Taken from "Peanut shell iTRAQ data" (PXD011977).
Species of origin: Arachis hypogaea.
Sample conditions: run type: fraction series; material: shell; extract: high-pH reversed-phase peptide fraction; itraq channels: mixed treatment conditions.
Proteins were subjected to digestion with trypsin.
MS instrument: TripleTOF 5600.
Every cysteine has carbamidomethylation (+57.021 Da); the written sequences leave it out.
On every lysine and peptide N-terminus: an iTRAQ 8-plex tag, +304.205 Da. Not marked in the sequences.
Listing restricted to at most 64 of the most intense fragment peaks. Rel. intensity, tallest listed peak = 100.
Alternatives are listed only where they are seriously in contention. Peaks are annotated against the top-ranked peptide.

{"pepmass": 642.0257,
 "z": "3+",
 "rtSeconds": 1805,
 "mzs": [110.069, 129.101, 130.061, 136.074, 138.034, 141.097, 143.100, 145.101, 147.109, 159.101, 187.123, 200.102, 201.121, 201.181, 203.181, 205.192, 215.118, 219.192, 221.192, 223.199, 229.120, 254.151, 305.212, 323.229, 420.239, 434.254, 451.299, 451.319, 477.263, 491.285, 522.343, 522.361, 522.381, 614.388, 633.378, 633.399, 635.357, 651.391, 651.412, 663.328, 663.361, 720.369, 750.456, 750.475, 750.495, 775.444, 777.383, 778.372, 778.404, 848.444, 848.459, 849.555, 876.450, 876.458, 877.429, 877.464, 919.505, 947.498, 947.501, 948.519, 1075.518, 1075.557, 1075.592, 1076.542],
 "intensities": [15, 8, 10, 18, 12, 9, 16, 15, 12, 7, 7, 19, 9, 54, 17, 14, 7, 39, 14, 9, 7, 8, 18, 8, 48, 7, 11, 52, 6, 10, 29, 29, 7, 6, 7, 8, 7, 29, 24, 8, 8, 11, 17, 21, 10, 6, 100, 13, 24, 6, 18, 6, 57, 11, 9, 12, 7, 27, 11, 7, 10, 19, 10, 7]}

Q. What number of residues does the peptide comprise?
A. 13 amino acid residues.

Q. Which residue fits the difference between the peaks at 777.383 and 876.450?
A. The residue mass of valine (V) is 99.068, which matches the gap of 99.067.

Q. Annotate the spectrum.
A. [(777.383, "b5"), (876.450, "b6"), (451.319, "y1"), (420.239, "b1"), (651.391, "y3"), (522.361, "y2"), (947.498, "b7"), (750.475, "y4"), (1075.557, "b8"), (305.212, "whole tag"), (848.459, "a6"), (720.369, "b4"), (663.328, "b3"), (633.378, "y3-H2O"), (635.357, "a3"), (477.263, "b2")]

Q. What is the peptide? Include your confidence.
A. N(deam)GWGGVAQVVEAK (secure)

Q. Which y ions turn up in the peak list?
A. y1, y2, y3 and y4.

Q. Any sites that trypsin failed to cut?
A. None were missed.

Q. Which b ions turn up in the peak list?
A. b1, b2, b3, b4, b5, b6, b7 and b8.

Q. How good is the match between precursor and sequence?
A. The calculated value is m/z 642.0298, and the resulting error is -6.4 ppm.